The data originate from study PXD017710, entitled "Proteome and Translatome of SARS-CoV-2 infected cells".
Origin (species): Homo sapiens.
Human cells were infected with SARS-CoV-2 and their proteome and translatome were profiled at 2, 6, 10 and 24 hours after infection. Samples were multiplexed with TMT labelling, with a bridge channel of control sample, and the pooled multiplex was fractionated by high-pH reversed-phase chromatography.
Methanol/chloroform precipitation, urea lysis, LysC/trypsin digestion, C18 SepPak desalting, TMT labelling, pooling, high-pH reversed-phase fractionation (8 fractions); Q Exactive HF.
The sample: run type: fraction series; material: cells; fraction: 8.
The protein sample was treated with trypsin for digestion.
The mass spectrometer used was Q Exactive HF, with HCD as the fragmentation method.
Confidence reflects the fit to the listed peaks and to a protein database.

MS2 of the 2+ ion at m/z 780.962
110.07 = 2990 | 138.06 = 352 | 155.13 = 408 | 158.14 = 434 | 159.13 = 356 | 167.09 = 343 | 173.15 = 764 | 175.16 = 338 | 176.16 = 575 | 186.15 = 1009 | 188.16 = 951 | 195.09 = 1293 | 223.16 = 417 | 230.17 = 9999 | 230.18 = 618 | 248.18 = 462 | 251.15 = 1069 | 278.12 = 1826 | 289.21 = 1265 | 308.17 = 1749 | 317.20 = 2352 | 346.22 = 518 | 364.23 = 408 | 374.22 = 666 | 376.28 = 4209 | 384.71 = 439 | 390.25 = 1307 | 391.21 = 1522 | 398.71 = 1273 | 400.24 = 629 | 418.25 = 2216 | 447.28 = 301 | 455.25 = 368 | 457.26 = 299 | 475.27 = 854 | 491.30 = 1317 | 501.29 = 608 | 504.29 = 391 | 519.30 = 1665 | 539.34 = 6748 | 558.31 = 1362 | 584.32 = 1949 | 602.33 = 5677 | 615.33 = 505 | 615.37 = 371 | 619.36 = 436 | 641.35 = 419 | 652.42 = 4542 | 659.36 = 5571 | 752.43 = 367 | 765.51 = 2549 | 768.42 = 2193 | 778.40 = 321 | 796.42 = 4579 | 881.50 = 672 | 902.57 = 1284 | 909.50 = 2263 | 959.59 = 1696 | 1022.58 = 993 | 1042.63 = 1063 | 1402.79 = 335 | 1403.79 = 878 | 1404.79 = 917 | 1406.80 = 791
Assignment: (+229.16)-STTT(-18.01)GHLIYK(+229.16)
Match probability: 90%
Other candidates: none
Mods: a TMT 6/10/11-plex tag on the N-terminus, dehydration on T4 and a TMT 6/10/11-plex tag on K10 | Molecular formula: C66[13C]8H119N15[15N]2O19 | Monoisotopic mass: 1559.9077 Da | Share of listed intensity explained: 84% | Measured neutral mass: 1559.909 Da | Residues the ladder does not order: none
Fragment matches:
230.17 whole tag
539.34 y2
602.33 b4
659.36 b5
796.42 b6
652.42 y3
376.28 y1
110.07 imm(H)
765.51 y4
317.20 b1
909.50 b7
418.25 b2
768.42 a6
584.32 b4-H2O
278.12 int T(-18.01)GH
308.17 int GHL
959.59 y6
519.30 b3
391.21 int T(-18.01)GHL
491.30 a3
390.25 a2
195.09 int GH
902.57 y5
398.71 b6++
289.21 a1
251.15 int HL
1042.63 y7
1022.58 b8
881.50 a7
400.24 b2-H2O
501.29 b3-H2O
641.35 b5-H2O
223.16 int HL-CO
364.23 int HLI
455.25 b7++
167.09 int GH-CO
778.40 b6-H2O